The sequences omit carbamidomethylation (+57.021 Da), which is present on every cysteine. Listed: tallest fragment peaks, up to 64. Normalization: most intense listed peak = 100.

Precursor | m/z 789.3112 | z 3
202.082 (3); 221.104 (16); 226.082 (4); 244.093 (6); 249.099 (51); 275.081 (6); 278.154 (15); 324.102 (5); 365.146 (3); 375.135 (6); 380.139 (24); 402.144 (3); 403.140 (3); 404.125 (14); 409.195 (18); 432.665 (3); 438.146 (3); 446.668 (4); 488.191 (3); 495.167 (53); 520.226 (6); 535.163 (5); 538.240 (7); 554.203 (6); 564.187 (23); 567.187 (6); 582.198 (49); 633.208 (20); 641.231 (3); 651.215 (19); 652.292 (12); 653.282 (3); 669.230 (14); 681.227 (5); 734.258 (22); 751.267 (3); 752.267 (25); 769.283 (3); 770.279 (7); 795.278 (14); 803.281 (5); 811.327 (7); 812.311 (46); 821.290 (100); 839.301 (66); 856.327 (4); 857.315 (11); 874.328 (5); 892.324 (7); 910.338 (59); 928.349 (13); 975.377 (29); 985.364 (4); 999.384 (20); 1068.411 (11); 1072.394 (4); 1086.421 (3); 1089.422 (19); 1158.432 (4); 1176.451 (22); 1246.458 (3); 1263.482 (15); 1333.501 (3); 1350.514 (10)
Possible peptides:
  QHMDSSTSAASSSNYCNQ(deam)MMK (moderate, 80%)
  QHMDSSTSAASSSNYCN(deam)QMMK (very weak, 15%)
The peaks do not settle the modification site.
Organism: Bos taurus | Precursor neutral mass: 2364.912 Da
Peak identities, taking the likeliest candidate: 202.082 SN internal | 244.093 NQ(deam) internal | 249.099 b2-NH3 | 275.081 CN internal | 278.154 y2 | 324.102 YC internal | 365.146 SNY internal | 375.135 NQ(deam)M internal | 380.139 b3-NH3 | 404.125 CNQ(deam) internal | 409.195 y3 | 438.146 NYC internal | 488.191 y7 2+ | 495.167 b4-NH3 | 520.226 y4-H2O | 535.163 CNQ(deam)M internal | 538.240 y4 | 567.187 YCNQ(deam) internal | 582.198 b5-NH3 | 669.230 b6-NH3 | 770.279 b7-NH3 | 795.278 y6-NH3 | 812.311 y6 | 856.327 b8-H2O | 857.315 b8-NH3 | 928.349 b9-NH3 | 975.377 y7 | 999.384 b10-NH3 | 1072.394 y8-NH3 | 1086.421 b11-NH3 | 1089.422 y8 | 1158.432 y9-H2O | 1176.451 y9 | 1246.458 y10-NH3 | 1263.482 y10 | 1350.514 y11

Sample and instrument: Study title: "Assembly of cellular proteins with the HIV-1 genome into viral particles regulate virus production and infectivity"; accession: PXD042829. Derived from Homo sapiens. Sample conditions: strain: SupT1; material: virion RNA interactome capture eluate (oligo(dT) capture of purified viral particles). Cleavage enzyme: trypsin. The experiment used Q Exactive as its mass spectrometer. Multiply charged fragments may be listed at their singly charged m/z, since the data were charge-deconvoluted.